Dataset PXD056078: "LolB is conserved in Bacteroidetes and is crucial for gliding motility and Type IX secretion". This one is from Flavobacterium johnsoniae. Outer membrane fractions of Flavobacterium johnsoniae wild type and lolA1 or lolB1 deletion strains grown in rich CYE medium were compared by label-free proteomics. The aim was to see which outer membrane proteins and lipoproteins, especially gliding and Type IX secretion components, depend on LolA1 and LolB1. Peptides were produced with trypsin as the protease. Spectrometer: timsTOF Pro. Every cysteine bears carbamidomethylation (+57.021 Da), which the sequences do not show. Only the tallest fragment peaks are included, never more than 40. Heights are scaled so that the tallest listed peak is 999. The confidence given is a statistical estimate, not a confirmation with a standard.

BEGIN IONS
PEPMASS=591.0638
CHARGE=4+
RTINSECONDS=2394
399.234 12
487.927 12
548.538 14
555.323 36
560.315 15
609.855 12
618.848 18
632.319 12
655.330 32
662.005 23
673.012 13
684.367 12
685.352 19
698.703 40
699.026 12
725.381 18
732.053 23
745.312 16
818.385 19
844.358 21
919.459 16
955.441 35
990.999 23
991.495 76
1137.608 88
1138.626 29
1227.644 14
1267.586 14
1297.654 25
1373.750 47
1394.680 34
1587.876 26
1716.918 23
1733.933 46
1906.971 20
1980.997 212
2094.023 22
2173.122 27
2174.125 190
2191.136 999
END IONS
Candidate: GLPISCFNVHVPDKIEGITHK, probability 99%
Formula: C106H169N29O30S
Theoretical neutral mass: 2360.2311 Da
Error: -2.1 ppm
Bonds covered: 9 of 20
Stretches of unproven order: G1-L2, S5-C6, F7-V9, V11-K14, G17-K21
Interpreted peaks: 399.234: y7^2 | 548.538: y19^4 | 555.323: y5 | 560.315: y10-H2O^2 | 618.848: y11^2 | 684.367: y6 | 698.703: y18^3 | 990.999: y17^2 | 1373.750: y12 | 1716.918: y15-NH3 | 1733.933: y15 | 1980.997: y17 | 2173.122: y19-H2O | 2174.125: y19-NH3 | 2191.136: y19